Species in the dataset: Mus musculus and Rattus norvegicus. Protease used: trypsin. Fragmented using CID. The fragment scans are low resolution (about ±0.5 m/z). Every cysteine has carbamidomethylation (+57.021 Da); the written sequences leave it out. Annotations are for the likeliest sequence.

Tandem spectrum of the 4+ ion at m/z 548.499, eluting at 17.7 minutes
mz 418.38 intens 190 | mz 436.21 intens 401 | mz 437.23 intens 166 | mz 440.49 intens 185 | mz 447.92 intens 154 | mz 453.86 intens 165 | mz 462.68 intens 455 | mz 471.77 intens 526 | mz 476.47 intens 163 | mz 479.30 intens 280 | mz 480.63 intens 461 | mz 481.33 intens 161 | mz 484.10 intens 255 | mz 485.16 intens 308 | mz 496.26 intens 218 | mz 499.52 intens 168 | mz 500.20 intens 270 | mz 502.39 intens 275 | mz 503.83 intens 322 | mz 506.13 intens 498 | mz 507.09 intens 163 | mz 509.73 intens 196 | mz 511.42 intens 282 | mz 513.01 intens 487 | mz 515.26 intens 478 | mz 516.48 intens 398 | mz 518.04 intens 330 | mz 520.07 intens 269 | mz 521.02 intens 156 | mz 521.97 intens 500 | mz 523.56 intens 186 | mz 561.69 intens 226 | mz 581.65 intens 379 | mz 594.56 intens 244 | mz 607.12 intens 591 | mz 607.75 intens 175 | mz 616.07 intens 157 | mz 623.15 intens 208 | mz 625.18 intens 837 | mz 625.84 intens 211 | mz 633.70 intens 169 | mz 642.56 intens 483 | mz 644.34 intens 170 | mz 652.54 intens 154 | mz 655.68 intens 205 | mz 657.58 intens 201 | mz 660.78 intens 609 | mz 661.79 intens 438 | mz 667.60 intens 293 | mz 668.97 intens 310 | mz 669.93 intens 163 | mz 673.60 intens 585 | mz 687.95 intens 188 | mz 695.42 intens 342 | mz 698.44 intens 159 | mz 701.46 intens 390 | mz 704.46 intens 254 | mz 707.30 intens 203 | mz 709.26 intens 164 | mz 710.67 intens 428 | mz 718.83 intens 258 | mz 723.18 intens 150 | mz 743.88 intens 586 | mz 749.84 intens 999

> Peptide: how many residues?
Residue count: 21.

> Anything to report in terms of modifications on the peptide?
Negative.

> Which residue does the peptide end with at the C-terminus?
R, that is, arginine.

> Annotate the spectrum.
625.18 (y11 2+) | 660.78 (y12 2+) | 471.77 (b10 2+) | 515.26 (b11 2+) | 701.46 (y5) | 581.65 (y10 2+) | 704.46 (y13 2+)

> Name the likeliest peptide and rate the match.
ATARPATDSASTTSGDTCHQR [confident]